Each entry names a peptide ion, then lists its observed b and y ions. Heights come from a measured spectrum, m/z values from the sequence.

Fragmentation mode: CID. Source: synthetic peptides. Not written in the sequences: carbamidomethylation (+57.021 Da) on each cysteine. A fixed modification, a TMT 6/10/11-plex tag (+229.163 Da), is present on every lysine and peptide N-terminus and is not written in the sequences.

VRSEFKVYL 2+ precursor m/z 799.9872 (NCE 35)
• 329.239 / 3 <b1+>
• 485.340 / 6 <b2+>
• 572.372 / 3 <b3+>
• 603.374 / 49 <b6++>
• 635.871 / 3 <y8++>
• 652.908 / 48 <b7++>
• 701.414 / 21 <b4+>
• 734.440 / 100 <b8++>
• 751.492 / 6 <y4+>
• 848.483 / 2 <b5+>
• 898.560 / 23 <y5+>
• 1027.603 / 3 <y6+>
• 1114.635 / 11 <y7+>
• 1270.736 / 2 <y8+>
• 1304.809 / 2 <b7+>

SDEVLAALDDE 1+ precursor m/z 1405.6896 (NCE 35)
• 432.229 / 25 <b2+>
• 561.272 / 47 <b3+>
• 562.235 / 40 <y5+>
• 633.273 / 10 <y6+>
• 660.340 / 46 <b4+>
• 746.357 / 9 <y7+>
• 773.424 / 46 <b5+>
• 844.461 / 52 <b6+>
• 845.425 / 100 <y8+>
• 915.498 / 52 <b7+>
• 1028.583 / 10 <b8+>
• 1089.495 / 1 <y10+>
• 1143.609 / 15 <b9+>
• 1258.636 / 9 <b10+>

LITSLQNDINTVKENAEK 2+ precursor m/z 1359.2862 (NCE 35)
• 456.338 / 11 <b2+>
• 505.318 / 8 <y2+>
• 557.386 / 10 <b3+>
• 576.355 / 6 <y3+>
• 644.418 / 15 <b4+>
• 690.398 / 16 <y4+>
• 745.933 / 2 <y9++>
• 757.502 / 18 <b5+>
• 802.475 / 13 <y10++>
• 819.441 / 19 <y5+>
• 859.988 / 4 <y11++>
• 885.561 / 26 <b6+>
• 917.010 / 3 <y12++>
• 950.069 / 7 <b13++>
• 981.039 / 9 <y13++>
• 999.604 / 17 <b7+>
• 1014.591 / 7 <b14++>
• 1037.581 / 7 <y14++>
• 1071.612 / 8 <b15++>
• 1081.097 / 15 <y15++>
• 1107.131 / 6 <b16++>
• 1114.631 / 92 <b8+>
• 1131.621 / 20 <y16++>
• 1171.652 / 26 <b17++>
• 1176.699 / 58 <y6+>
• 1188.163 / 27 <y17++>
• 1227.715 / 34 <b9+>
• 1275.767 / 14 <y7+>
• 1341.758 / 93 <b10+>
• 1376.815 / 22 <y8+>
• 1442.805 / 9 <b11+>
• 1490.858 / 49 <y9+>
• 1541.874 / 18 <b12+>
• 1603.942 / 100 <y10+>
• 1718.969 / 22 <y11+>
• 1833.012 / 30 <y12+>
• 1899.132 / 20 <b13+>
• 1961.070 / 21 <y13+>

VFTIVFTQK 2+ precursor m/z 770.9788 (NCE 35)
• 329.239 / 44 <b1+>
• 376.276 / 48 <y1+>
• 476.307 / 30 <b2+>
• 504.334 / 28 <y2+>
• 533.329 / 9 <y7++>
• 577.355 / 46 <b3+>
• 605.382 / 57 <y3+>
• 606.863 / 6 <y8++>
• 690.439 / 72 <b4+>
• 752.450 / 94 <y4+>
• 789.507 / 57 <b5+>
• 851.519 / 100 <y5+>
• 936.576 / 28 <b6+>
• 964.603 / 37 <y6+>
• 1037.623 / 19 <b7+>
• 1065.651 / 44 <y7+>
• 1165.682 / 13 <b8+>
• 1212.719 / 85 <y8+>

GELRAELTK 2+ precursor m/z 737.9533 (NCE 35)
• 287.192 / 4 <b1+>
• 376.276 / 24 <y1+>
• 416.234 / 13 <b2+>
• 443.253 / 3 <b6++>
• 473.798 / 3 <y6++>
• 477.323 / 16 <y2+>
• 499.795 / 1 <b7++>
• 529.318 / 7 <b3+>
• 530.340 / 100 <y7++>
• 550.319 / 3 <b8++>
• 590.407 / 38 <y3+>
• 594.861 / 3 <y8++>
• 685.419 / 24 <b4+>
• 719.450 / 24 <y4+>
• 756.457 / 4 <b5+>
• 790.487 / 33 <y5+>
• 885.499 / 32 <b6+>
• 946.588 / 4 <y6+>
• 998.583 / 9 <b7+>
• 1059.672 / 14 <y7+>
• 1099.631 / 9 <b8+>

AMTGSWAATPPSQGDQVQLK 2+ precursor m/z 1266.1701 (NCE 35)
• 376.276 / 3 <y1+>
• 432.248 / 2 <b2+>
• 489.360 / 3 <y2+>
• 533.295 / 2 <b3+>
• 590.317 / 3 <b4+>
• 617.418 / 7 <y3+>
• 677.349 / 6 <b5+>
• 713.399 / 2 <y11++>
• 716.487 / 2 <y4+>
• 834.960 / 4 <y14++>
• 844.545 / 13 <y5+>
• 863.428 / 18 <b6+>
• 934.465 / 25 <b7+>
• 959.572 / 2 <y6+>
• 1005.503 / 37 <b8+>
• 1016.594 / 10 <y7+>
• 1050.550 / 3 <y18++>
• 1106.550 / 88 <b9+>
• 1144.652 / 2 <y8+>
• 1231.684 / 8 <y9+>
• 1328.737 / 6 <y10+>
• 1425.790 / 100 <y11+>
• 1515.746 / 2 <b13+>
• 1526.838 / 18 <y12+>
• 1597.875 / 10 <y13+>
• 1668.912 / 6 <y14+>
• 1687.795 / 7 <b15+>
• 1854.991 / 2 <y15+>
• 1914.922 / 2 <b17+>
• 1999.045 / 1 <y17+>

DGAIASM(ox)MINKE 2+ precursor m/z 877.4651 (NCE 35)
• 345.197 / 50 <b1+>
• 473.256 / 75 <b3+>
• 586.340 / 100 <b4+>
• 619.361 / 50 <y3+>
• 657.377 / 75 <b5+>
• 732.445 / 25 <y4+>
• 744.409 / 50 <b6+>
• 803.938 / 50 <b11++>
• 1097.553 / 50 <y7+>
• 1168.590 / 50 <y8+>
• 1409.733 / 25 <y11+>

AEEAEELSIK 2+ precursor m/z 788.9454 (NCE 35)
• 301.207 / 21 <b1+>
• 376.276 / 88 <y1+>
• 430.250 / 44 <b2+>
• 489.360 / 44 <y2+>
• 559.292 / 74 <b3+>
• 576.392 / 75 <y3+>
• 630.330 / 50 <b4+>
• 689.476 / 79 <y4+>
• 759.372 / 69 <b5+>
• 818.518 / 54 <y5+>
• 888.415 / 100 <b6+>
• 947.561 / 42 <y6+>
• 1001.499 / 74 <b7+>
• 1018.598 / 68 <y7+>
• 1088.531 / 55 <b8+>
• 1147.641 / 40 <y8+>
• 1201.615 / 13 <b9+>
• 1276.683 / 31 <y9+>

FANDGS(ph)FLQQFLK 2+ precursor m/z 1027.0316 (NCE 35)
• 376.276 / 26 <y1+>
• 377.239 / 13 <b1+>
• 448.276 / 6 <b2+>
• 489.360 / 13 <y2+>
• 562.319 / 8 <b3+>
• 636.428 / 17 <y3+>
• 660.352 / 4 <y8++>
• 677.346 / 100 <b4+>
• 688.862 / 2 <y9++>
• 734.367 / 7 <b5+>
• 746.376 / 5 <y10++>
• 764.487 / 20 <y4+>
• 803.397 / 40 <y11++>
• 838.916 / 9 <y12++>
• 892.545 / 25 <y5+>
• 901.365 / 3 <b6+>
• 1005.629 / 15 <y6+>
• 1152.698 / 38 <y7+>
• 1161.518 / 7 <b8+>
• 1289.577 / 9 <b9+>
• 1319.696 / 9 <y8+>
• 1376.718 / 22 <y9+>
• 1417.635 / 5 <b10+>
• 1491.745 / 2 <y10+>
• 1564.703 / 3 <b11+>
• 1605.788 / 2 <y11+>
• 1676.825 / 3 <y12+>
• 1677.788 / 11 <b12+>

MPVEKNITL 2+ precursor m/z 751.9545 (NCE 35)
• 361.211 / 47 <b1+>
• 458.263 / 2 <b2+>
• 522.320 / 7 <b5++>
• 523.326 / 3 <y7++>
• 557.332 / 5 <b3+>
• 571.853 / 8 <y8++>
• 579.341 / 43 <b6++>
• 635.883 / 78 <b7++>
• 686.374 / 78 <b4+>
• 817.534 / 17 <y5+>
• 946.577 / 7 <y6+>
• 1045.646 / 2 <y7+>
• 1142.698 / 100 <y8+>

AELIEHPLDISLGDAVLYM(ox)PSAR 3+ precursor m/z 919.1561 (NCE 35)
• 301.207 / 2 <b1+>
• 430.241 / 29 <y4+>
• 461.763 / 15 <b6++>
• 476.750 / 1 <y8++>
• 510.290 / 5 <b7++>
• 543.334 / 7 <b3+>
• 566.832 / 15 <b8++>
• 577.276 / 16 <y5+>
• 624.345 / 73 <b9++>
• 656.418 / 14 <b4+>
• 680.887 / 51 <b10++>
• 724.403 / 28 <b11++>
• 740.340 / 41 <y6+>
• 754.893 / 3 <y14++>
• 780.945 / 14 <b12++>
• 785.461 / 61 <b5+>
• 809.456 / 23 <b13++>
• 812.406 / 4 <y15++>
• 853.424 / 44 <y7+>
• 866.970 / 65 <b14++>
• 868.948 / 4 <y16++>
• 902.488 / 70 <b15++>
• 922.520 / 11 <b6+>
• 952.492 / 100 <y8+>
• 986.004 / 6 <y18++>
• 1008.564 / 71 <b17++>
• 1023.529 / 18 <y9+>
• 1090.096 / 34 <b18++>
• 1132.656 / 8 <b8+>
• 1138.556 / 11 <y10+>
• 1163.614 / 46 <b19++>
• 1195.578 / 36 <y11+>
• 1228.130 / 1 <y22++>
• 1247.683 / 3 <b9+>
• 1255.656 / 1 <b21++>
• 1291.175 / 4 <b22++>
• 1308.662 / 10 <y12+>
• 1360.767 / 4 <b10+>
• 1395.694 / 15 <y13+>
• 1508.778 / 6 <y14+>
• 1560.883 / 1 <b12+>
• 1623.805 / 2 <y15+>
• 1833.942 / 1 <y17+>